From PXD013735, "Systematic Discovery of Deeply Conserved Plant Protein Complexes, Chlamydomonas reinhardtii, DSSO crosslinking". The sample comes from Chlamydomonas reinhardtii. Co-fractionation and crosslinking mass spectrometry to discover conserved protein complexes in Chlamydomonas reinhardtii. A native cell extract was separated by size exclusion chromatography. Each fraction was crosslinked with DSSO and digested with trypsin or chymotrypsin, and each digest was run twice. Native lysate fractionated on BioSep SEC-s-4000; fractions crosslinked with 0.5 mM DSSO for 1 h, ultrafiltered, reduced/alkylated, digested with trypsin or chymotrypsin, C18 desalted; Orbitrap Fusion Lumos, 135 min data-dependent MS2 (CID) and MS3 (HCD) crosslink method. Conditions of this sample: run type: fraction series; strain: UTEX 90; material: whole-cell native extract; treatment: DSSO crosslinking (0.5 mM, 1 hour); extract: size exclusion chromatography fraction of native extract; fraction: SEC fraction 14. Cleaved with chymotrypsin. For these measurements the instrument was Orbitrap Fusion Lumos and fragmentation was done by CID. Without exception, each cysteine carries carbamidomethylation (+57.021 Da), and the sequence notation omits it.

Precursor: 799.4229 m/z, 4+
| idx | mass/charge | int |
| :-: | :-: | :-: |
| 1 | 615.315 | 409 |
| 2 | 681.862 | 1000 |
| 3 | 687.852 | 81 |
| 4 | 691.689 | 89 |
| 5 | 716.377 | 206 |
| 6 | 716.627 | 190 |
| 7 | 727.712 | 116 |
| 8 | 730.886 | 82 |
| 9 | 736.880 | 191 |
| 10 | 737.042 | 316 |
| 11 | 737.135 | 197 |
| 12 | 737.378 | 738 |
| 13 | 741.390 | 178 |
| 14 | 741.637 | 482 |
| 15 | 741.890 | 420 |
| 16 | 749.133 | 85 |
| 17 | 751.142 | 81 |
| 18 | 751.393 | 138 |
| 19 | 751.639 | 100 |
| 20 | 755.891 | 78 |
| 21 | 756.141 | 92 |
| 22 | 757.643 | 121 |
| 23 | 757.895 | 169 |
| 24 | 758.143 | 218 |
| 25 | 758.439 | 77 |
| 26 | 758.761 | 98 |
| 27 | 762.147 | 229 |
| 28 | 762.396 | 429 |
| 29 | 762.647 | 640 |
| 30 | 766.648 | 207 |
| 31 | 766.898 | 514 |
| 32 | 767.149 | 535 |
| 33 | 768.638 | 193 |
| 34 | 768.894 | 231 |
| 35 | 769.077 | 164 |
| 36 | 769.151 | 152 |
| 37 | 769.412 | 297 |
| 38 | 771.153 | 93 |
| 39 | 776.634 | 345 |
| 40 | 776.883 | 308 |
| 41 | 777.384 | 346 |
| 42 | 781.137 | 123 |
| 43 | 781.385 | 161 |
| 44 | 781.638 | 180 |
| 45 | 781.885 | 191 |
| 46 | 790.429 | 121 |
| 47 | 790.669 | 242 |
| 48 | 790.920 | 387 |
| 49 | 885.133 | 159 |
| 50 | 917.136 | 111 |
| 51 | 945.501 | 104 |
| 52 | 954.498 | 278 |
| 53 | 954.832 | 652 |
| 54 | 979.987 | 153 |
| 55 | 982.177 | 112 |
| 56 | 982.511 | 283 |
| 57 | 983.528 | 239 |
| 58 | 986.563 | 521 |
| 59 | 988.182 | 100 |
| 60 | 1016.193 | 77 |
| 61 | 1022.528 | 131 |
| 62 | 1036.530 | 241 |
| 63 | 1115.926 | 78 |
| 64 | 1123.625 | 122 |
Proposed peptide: SAVREERKASDGSVPGFGQLHPRTQGITTL
Confidence: low, 60%
Observed mass: 3193.662 Da
Peaks accounted for: 986.563 (y9) | 1123.625 (y10) | 983.528 (y19^2+) | 615.315 (b11^2+) | 736.880 (b14^2+) | 979.987 (b19^2+) | 1036.530 (b20^2+) | 737.042 (b21^3+) | 954.498 (b27^3+) | 988.182 (b28^3+) | 716.377 (y7-NH3) | 776.883 (b15-NH3^2+) | 737.378 (b21^3+ isotope) | 777.384 (b15-NH3^2+ isotope) | 954.832 (b27^3+ isotope)